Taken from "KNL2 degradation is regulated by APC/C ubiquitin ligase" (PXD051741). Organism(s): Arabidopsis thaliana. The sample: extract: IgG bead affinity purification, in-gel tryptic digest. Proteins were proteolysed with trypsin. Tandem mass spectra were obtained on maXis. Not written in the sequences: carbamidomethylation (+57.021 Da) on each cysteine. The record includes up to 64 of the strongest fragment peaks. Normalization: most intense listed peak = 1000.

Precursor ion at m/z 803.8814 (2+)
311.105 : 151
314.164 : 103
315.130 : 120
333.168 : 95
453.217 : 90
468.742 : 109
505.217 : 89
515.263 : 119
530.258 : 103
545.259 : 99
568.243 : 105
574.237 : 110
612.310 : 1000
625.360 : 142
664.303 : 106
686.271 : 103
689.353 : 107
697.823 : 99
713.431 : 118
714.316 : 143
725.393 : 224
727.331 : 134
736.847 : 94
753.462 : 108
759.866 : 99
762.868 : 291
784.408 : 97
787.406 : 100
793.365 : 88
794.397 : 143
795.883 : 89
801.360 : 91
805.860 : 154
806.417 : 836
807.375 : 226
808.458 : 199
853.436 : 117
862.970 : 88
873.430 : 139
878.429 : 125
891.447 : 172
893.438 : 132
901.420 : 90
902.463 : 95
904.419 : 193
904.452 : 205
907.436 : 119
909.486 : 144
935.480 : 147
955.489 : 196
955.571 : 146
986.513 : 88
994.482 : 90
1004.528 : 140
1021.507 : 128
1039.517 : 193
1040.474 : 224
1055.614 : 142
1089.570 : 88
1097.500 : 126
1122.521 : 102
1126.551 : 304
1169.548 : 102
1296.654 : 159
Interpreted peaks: y9 (1039.517); y10 (1126.551); y12 (1296.654); b2 (311.105); b5 (568.243); y9-H2O (1021.507)
Hits:
* YM[Oxidation]GISPFGTDAYLR (low)
Observed mass: 1605.748 Da